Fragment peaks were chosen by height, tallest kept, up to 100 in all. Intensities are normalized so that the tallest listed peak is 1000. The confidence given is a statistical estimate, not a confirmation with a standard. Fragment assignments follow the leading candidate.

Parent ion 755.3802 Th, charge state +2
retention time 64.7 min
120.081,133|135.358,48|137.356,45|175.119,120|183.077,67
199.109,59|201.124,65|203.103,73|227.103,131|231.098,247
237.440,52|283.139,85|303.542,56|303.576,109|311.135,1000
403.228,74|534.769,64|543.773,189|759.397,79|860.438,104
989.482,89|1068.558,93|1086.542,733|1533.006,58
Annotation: 175.119 (y1), 183.077 (b2), 203.103 (int ET-CO), 227.103 (int PE), 231.098 (int ET), 283.139 (a3), 311.135 (b3), 403.228 (y3), 534.769 (y9-H2O 2+), 543.773 (y9 2+), 759.397 (y6), 860.438 (y7), 989.482 (y8), 1086.542 (y9)
Peptide call: [Gln->pyro-Glu]-QAQLPETIQDVER
Confidence: 99%
Molecular formula: C64H104N18O24
Monoisotopic mass: 1508.7471 Da
Precursor mass error: -0.8 ppm
Intensity explained: 81%
Source protein: Solute carrier family 22 member 7 (SLC22A7, A6QLW8)
Residues: 516-528
Organism: Bos taurus
Measured neutral mass: 1508.746 Da

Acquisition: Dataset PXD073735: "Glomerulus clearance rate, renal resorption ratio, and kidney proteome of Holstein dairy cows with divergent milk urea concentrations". The sample originates from Bos taurus. Sample details: strain: German Holstein; material: kidney cortex and medulla; medium: total mixed ration, 15% crude protein. Protease used: trypsin. For these measurements the instrument was Q Exactive HF.